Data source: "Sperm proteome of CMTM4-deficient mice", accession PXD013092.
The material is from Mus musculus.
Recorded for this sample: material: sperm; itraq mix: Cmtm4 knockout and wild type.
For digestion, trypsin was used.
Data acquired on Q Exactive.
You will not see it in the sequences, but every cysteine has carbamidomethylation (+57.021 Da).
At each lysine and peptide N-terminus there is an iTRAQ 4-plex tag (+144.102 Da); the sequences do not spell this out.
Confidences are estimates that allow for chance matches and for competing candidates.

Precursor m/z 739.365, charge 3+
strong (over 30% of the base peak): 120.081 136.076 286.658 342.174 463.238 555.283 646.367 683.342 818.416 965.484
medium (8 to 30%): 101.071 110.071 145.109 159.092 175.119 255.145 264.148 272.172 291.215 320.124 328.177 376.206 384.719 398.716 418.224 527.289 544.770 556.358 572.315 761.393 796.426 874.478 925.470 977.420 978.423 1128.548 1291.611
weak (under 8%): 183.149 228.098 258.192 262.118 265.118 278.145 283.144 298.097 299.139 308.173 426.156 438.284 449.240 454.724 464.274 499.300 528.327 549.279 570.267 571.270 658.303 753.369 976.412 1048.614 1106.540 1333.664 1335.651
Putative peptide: ICHQIEYYFGDFNLPR (very strong)
PTMs: only the fixed ones
Chemical formula: C100[13C]3H146N25[15N]O27S
Share of listed intensity explained: 69%
Cleavages seen: 14 of 15
Protein's organism: Mus musculus
Precursor neutral mass: 2215.073 Da
Residues the ladder does not order: N13-L14
Fragment ions: [(101.07, "imm. Q"), (110.07, "imm. H"), (120.08, "imm. F"), (136.08, "imm. Y"), (145.11, "intact tag"), (175.12, "y1"), (255.15, "y2-NH3"), (258.19, "b1"), (262.12, "FN internal"), (272.17, "y2"), (278.15, "b3^2"), (298.10, "CH internal"), (320.12, "FGD internal"), (342.17, "b4^2"), (398.72, "b5^2"), (418.22, "b2"), (426.16, "CHQ internal"), (454.72, "b6-NH3^2"), (463.24, "b6^2"), (499.30, "y4"), (527.29, "a3"), (544.77, "b7^2"), (555.28, "b3"), (646.37, "y5"), (683.34, "b4"), (761.39, "y6"), (796.43, "b5"), (818.42, "y7"), (925.47, "b6"), (965.48, "y8"), (1128.55, "y9"), (1291.61, "y10")]